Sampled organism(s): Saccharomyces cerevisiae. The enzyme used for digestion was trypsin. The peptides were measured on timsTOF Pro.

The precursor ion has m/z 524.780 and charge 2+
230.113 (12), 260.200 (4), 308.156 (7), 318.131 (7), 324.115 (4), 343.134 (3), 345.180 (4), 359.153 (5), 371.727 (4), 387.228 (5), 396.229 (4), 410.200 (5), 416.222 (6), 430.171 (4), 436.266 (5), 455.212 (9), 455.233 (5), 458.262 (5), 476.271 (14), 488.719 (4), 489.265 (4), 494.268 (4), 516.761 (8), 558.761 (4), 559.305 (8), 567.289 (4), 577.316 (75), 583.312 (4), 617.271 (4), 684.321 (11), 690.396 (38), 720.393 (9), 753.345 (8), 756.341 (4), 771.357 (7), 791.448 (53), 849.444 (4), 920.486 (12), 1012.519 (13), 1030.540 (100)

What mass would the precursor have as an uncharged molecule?
Neutral mass: 1047.545 Da; formula: (m/z − 1.00728) × 2.

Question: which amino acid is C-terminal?
K, that is, lysine.

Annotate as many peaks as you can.
260.200 is y2 +LK, 476.271 is y4 +ES, 577.316 is y5 +T, 690.396 is y6 +L, 791.448 is y7 +T, 396.229 is y7^2, 920.486 is y8 +E, 359.153 is b3 +QET, 458.262 is y4-H2O, 559.305 is y5-H2O, 387.228 is y7-H2O^2, 455.212 is b4-NH3, 684.321 is b6-H2O, 771.357 is b7-H2O, 230.113 is a2

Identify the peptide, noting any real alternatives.
- QETLTESLK, very high

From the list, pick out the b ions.
b3.